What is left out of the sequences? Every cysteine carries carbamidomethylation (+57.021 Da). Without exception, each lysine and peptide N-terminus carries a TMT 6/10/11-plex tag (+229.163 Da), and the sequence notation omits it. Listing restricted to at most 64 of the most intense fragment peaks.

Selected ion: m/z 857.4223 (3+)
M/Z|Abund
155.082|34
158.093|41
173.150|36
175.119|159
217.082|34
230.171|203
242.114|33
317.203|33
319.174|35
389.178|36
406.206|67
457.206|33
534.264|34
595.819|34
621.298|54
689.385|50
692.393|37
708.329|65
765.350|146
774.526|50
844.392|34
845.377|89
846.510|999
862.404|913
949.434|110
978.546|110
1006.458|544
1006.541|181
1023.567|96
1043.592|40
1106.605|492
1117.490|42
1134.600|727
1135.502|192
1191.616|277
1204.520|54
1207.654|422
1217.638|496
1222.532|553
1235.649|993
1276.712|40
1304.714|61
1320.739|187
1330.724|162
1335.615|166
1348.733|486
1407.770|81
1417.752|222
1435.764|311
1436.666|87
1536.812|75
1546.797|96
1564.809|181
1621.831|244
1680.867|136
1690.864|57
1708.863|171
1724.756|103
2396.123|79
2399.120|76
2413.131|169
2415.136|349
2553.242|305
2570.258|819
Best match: SKGDCQTLSEGSPGSSQSGSR [very strong, 99%]
PTMs: only the fixed ones
Chemical formula: C96[13C]8H174N30[15N]2O41S
Calculated monoisotopic mass: 2569.2444 Da
Error: +0.3 ppm
Explained intensity: 87%
Bonds covered: 17 of 20
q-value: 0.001
Observed mass: 2569.245 Da
Order not fixed by the main ion series: K2-D4, G19-S20
Fragment annotation:
- y1, 175.119
- y3, 319.174
- y4, 406.206
- y5, 534.264
- y6, 621.298
- y7, 708.329
- y8, 765.350
- y9, 862.404
- y10, 949.434
- y11, 1006.458
- y12, 1135.502
- y13, 1222.532
- y14, 1335.615
- y15, 1436.666
- y17, 1724.756
- b1, 317.203
- b4, 846.510
- b5, 1006.541
- b6, 1134.600
- b7, 1235.649
- b8, 1348.733
- b9, 1435.764
- b10, 1564.809
- b11, 1621.831
- b12, 1708.863
- y1-NH3, 158.093
- y4-NH3, 389.178
- y9-H2O, 844.392
- y9-NH3, 845.377
- y12-H2O, 1117.490
- y13-H2O, 1204.520
- b7-H2O, 1217.638
- b8-H2O, 1330.724
- b9-H2O, 1417.752
- b10-H2O, 1546.797
- b12-H2O, 1690.864
- a5, 978.546
- a6, 1106.605
- a7, 1207.654
- a8, 1320.739
- a9, 1407.770
- a10, 1536.812
- a12, 1680.867
- precursor, 2570.258
- internal-PG, 155.082
- internal-SE, 217.082
- internal-GSP, 242.114
- internal-PGSSQ, 457.206
- cleaved tag, 230.171

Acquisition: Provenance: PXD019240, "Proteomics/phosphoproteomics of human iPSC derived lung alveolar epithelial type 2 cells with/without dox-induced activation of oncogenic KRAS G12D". Origin (species): Homo sapiens. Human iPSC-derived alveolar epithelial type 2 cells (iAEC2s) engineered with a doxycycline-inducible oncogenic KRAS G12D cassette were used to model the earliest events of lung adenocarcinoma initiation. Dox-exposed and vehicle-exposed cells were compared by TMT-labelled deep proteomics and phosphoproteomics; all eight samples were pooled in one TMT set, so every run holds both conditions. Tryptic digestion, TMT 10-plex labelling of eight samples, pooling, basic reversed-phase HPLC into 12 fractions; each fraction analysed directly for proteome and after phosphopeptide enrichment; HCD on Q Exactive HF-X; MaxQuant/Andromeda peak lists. Experimental condition: strain: iPSC line with NKX2-1 GFP and SFTPC tdTomato reporters; material: iPSC-derived alveolar epithelial type 2 cells; genotype: doxycycline-inducible KRAS G12D in AAVS1; extract: whole proteome; tmt mix: doxycycline vs vehicle. Proteins were proteolysed with trypsin. Which instrument? Q Exactive HF-X. Charge deconvolution was applied to those fragments whose charge was readable.